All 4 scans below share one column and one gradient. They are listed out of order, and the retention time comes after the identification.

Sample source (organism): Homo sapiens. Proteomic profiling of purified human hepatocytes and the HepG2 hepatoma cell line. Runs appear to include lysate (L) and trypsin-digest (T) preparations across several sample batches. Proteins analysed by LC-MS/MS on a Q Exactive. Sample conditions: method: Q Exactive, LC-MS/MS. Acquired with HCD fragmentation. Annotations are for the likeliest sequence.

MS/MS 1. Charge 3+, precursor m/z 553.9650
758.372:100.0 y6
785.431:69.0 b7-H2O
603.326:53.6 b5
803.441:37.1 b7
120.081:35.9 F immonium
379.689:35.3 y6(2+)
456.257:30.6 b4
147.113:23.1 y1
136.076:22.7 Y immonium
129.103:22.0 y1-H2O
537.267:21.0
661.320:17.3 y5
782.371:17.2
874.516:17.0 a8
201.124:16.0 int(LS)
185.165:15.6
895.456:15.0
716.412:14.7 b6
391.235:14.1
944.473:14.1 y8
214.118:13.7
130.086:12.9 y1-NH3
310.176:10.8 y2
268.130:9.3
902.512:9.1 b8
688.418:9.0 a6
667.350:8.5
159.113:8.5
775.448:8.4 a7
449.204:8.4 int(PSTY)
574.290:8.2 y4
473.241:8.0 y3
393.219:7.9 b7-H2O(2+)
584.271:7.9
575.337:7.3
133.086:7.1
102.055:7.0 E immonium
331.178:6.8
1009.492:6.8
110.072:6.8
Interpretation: RGLEFLSVPSTYYK (prob. 99%)
Another precursor seems to contribute: VNIDFEPFK, 2+, precursor 554.79. Ions: b2 214.118, y3 391.235, y5 667.350, y6 782.371, y7 895.456
RT (min): 150.2

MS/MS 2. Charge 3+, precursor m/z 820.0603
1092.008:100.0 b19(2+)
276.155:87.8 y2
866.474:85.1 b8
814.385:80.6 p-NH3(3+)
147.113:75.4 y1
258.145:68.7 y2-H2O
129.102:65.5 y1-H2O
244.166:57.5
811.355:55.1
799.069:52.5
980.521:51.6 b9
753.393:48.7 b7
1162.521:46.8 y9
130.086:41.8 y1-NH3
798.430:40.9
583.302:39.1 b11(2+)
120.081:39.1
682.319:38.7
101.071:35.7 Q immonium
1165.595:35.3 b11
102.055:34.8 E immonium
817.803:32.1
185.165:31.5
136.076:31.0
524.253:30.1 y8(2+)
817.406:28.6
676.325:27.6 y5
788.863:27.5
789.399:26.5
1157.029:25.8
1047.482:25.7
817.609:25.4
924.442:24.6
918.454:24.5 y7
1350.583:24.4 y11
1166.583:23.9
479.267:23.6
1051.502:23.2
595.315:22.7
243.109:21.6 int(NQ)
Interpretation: [Gln->pyro-Glu]-QVTVRDAINQGMDEELERDEK (prob. 90%)
RT (min): 144.0

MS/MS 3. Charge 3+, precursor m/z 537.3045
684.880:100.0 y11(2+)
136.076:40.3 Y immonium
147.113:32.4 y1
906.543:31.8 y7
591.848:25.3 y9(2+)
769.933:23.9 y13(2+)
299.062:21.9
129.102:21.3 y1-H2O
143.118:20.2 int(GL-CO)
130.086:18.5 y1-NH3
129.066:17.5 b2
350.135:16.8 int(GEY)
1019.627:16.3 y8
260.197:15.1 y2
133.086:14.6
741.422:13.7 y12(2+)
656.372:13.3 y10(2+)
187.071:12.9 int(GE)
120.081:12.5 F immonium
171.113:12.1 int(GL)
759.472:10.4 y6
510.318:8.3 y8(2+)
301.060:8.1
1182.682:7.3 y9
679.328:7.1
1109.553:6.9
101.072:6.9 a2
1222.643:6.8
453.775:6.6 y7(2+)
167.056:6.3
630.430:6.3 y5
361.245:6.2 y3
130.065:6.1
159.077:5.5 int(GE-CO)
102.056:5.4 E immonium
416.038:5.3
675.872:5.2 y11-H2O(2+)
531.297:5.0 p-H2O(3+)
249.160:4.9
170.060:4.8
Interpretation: AGLGEYLFERLTLK (prob. 99%)
RT (min): 195.2

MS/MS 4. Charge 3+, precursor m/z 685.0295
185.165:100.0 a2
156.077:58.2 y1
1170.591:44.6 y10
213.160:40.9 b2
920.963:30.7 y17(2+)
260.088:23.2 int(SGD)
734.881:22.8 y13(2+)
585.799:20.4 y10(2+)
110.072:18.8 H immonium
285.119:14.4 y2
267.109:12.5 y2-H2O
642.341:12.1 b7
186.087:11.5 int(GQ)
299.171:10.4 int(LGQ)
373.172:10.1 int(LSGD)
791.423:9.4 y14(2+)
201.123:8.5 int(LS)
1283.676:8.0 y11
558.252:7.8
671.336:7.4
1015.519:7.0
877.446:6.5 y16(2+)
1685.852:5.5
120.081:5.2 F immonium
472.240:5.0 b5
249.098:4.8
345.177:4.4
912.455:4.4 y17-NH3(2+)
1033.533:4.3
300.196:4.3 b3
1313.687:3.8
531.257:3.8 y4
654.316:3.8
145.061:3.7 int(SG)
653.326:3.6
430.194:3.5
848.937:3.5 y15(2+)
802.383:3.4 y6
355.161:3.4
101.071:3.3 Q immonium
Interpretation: VLSGDLGQLPTGIRDFVEH (prob. 99%)
RT (min): 186.1